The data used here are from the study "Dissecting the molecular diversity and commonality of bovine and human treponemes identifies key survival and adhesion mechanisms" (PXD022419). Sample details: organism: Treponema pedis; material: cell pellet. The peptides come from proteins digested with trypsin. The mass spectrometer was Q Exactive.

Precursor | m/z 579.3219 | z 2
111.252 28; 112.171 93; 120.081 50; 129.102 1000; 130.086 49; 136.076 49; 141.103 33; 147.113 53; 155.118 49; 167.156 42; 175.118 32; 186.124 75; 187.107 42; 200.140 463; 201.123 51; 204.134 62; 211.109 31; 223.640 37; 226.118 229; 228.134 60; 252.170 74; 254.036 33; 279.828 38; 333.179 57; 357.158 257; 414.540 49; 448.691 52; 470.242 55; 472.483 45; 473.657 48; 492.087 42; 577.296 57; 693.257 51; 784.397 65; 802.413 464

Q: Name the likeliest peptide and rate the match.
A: NIKPQMLEGK
Match confidence: confident

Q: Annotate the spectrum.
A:
  129.102 y1-H2O
  130.086 y1-NH3
  147.113 y1
  186.124 y2-H2O
  187.107 y2-NH3
  200.140 a2
  204.134 y2
  211.109 b2-NH3
  228.134 b2
  333.179 y3
  357.158 int PQM
  470.242 int PQML
  577.296 y5
  784.397 y7-H2O
  802.413 y7